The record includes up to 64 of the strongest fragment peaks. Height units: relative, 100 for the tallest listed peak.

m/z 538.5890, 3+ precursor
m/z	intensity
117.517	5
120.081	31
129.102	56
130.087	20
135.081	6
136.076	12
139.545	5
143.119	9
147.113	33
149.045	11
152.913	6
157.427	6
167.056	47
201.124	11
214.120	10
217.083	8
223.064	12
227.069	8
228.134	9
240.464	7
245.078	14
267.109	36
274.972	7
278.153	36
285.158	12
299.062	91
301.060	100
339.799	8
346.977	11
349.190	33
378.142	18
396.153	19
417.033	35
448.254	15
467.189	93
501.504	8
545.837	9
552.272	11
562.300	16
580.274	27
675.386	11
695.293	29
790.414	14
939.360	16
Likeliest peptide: HEEALDEDLNVAMK (confidence 99%)
Mods: none
Calculated mass: 1612.7403 Da
Matched intensity: 54%
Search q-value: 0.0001
Protein: Protein translocase subunit SecA (secA, O25475)
Organism: Helicobacter pylori
Order not shown by the fragments: H1-E2
Peaks accounted for: {"467.189": "b4", "129.102": "y1-18", "267.109": "b2", "278.153": "y2", "147.113": "y1", "349.190": "y3", "695.293": "b6", "580.274": "b5", "130.087": "y1-17", "396.153": "b3", "378.142": "b3-18", "939.360": "b8", "562.300": "y5", "448.254": "y4", "790.414": "y7", "245.078": "internal DE", "285.158": "internal NVA", "675.386": "y6", "214.120": "internal NV", "228.134": "internal LN", "217.083": "internal DE-28"}

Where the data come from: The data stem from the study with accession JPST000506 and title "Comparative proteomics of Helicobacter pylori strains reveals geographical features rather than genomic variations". The sample: organism: Helicobacter pylori. Protease: trypsin.